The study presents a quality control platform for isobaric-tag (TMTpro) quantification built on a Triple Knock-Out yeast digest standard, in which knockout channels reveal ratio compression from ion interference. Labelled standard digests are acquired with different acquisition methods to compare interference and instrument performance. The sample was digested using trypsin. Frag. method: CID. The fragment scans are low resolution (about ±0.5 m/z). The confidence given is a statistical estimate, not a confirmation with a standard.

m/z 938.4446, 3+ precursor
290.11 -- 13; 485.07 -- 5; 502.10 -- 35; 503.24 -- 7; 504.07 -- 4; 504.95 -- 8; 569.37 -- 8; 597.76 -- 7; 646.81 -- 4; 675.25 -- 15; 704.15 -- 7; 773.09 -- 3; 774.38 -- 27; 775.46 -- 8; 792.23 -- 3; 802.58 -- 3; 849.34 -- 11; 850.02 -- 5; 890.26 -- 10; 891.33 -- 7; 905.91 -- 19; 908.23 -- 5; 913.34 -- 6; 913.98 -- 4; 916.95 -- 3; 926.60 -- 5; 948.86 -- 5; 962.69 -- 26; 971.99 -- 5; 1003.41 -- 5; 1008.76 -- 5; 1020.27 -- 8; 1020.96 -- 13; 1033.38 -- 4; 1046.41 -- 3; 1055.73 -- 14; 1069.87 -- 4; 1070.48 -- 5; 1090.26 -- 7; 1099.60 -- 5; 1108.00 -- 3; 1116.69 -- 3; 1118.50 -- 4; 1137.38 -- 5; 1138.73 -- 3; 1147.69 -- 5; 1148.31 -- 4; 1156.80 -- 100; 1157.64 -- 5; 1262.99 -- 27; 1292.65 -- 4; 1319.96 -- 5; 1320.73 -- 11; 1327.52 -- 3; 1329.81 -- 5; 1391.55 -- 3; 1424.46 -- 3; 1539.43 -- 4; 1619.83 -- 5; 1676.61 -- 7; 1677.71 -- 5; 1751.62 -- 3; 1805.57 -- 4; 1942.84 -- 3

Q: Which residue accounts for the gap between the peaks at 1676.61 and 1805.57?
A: Subtraction gives 128.96, which matches the residue mass of glutamate (E) (129.04).

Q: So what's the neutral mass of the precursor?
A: 2812.312 Da, the result of (m/z minus 1.00728) times 3.

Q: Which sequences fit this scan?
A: (+304.21)-IQEVPHEGPMC(+57.02)DLLWSDPDDR
Certainty: confident, 99%

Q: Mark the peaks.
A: y2 290.11, y4-NH3 485.07, y4 502.10, y4 M+1 503.24, b6^2 504.95, b7^2 569.37, b8^2 597.76, b3 675.25, y6 704.15, b4 774.38, b4 M+1 775.46, b12^2 849.34, y7 890.26, y7 M+1 891.33, b13^2 905.91, b14^2 962.69, y16^2 971.99, y8 1003.41, y17^2 1020.27, b15-H2O^2 1046.41, b15^2 1055.73, y18^2 1069.87, b7 1137.38, b17^2 1156.80, b19^2 1262.99, b20^2 1319.96, y11 1391.55, y14 1676.61, y14 M+1 1677.71, y15 1805.57, y16 1942.84

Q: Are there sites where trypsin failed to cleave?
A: None were missed.

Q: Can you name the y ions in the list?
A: y2, y4, y6, y7, y8, y11, y14, y15, y16, y17 and y18.

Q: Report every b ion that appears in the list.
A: b3, b4, b6, b7, b8, b12, b13, b14, b15, b17, b19 and b20.

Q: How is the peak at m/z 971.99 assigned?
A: mz=971.99; ion=y16^2; description=the last 16 residues (HEGPMCDLLWSDPDDR), charge 2+